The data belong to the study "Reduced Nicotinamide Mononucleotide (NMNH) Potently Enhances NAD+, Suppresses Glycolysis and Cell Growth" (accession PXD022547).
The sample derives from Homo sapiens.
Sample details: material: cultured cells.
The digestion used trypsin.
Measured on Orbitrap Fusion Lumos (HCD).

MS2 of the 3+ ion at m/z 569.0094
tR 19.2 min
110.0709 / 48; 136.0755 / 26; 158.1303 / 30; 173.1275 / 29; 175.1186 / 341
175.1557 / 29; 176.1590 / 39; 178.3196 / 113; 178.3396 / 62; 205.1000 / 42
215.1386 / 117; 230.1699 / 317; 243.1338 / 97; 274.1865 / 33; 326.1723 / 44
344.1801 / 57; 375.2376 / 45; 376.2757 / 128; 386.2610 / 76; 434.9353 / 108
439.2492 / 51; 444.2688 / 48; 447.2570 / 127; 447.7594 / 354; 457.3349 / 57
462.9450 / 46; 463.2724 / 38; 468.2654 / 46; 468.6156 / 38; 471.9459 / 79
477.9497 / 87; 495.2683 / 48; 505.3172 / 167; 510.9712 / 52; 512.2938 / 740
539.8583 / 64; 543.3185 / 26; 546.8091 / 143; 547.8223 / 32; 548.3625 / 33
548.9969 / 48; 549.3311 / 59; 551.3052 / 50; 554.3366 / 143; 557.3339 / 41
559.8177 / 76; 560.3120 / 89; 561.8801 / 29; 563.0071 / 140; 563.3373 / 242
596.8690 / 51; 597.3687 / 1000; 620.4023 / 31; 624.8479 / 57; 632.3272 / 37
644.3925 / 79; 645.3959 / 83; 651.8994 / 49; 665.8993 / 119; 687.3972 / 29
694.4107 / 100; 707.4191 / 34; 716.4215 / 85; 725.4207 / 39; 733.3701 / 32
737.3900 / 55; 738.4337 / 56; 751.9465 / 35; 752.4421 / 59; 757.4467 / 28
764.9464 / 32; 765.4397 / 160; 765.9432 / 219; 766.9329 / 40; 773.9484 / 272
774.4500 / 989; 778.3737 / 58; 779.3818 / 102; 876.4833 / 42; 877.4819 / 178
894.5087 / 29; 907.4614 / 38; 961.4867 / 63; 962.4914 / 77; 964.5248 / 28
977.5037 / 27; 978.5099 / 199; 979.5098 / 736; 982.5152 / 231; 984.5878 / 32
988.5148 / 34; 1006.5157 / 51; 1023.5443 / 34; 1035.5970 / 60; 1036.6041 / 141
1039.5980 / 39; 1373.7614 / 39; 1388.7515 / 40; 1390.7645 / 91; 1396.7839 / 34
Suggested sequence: VK(+229.16)YTK(+229.16)DHTVR
Est. probability: 0.99
Not ruled out: none in contention
Elemental formula: C71[13C]8H131N19[15N]2O20 | Backbone bonds with an ion: 8 of 9 | Protein match: Transcription intermediary factor 1-beta (TRIM28, Q13263) | Position in protein: 184-193 | Neutral mass: 1704.006 Da | Residues the ladder does not order: V1-K2
Marked peaks:
175.1186	y1
274.1865	y2
375.2376	y3
512.2938	y4
984.5878	y6
543.3185	y7(2+)
624.8479	y8(2+)
457.3349	b2
620.4023	b3
539.8583	b5(2+)
597.3687	b6(2+)
665.8993	b7(2+)
716.4215	b8(2+)
765.9432	b9(2+)
495.2683	y4-NH3
707.4191	b8-H2O(2+)
757.4467	b9-NH3(2+)
563.0071	prec-H2O(3+)
563.3373	prec-NH3(3+)
110.0709	Imm-H
136.0755	Imm-Y
230.1699	intact tag